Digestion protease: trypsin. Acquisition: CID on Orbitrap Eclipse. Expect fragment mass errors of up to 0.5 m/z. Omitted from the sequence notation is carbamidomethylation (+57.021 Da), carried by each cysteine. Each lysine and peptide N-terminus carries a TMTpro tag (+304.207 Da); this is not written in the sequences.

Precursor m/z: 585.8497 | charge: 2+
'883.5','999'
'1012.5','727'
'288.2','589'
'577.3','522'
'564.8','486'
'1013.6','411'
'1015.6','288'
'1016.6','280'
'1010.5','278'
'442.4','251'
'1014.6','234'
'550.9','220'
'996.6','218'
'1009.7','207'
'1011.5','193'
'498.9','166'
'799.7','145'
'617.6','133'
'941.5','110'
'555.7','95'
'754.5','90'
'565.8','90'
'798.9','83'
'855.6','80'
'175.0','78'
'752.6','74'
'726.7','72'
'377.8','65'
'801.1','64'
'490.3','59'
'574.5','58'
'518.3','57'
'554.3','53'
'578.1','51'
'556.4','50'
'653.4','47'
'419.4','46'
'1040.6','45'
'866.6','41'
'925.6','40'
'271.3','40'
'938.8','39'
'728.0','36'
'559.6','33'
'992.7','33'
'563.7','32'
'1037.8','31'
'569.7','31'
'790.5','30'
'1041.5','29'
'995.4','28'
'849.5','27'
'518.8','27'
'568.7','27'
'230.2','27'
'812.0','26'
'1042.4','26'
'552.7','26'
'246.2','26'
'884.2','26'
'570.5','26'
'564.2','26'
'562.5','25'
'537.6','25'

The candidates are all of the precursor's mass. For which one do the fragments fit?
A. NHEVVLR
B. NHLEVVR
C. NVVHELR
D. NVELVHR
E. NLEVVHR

Best fit: C
Match counts for b and y ions: 9 for A, 7 for B, 14 for C, 7 for D and 5 for E.

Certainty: 99%
Matched peaks:
175.0: y1
271.3: y2-17
288.2: y2
419.4: b1
442.4: b5(2+)
498.9: b6(2+)
518.3: b2
554.3: y4
577.3: precursor-18(2+)
617.6: b3
653.4: y5
752.6: y6
754.5: b4
883.5: b5
996.6: b6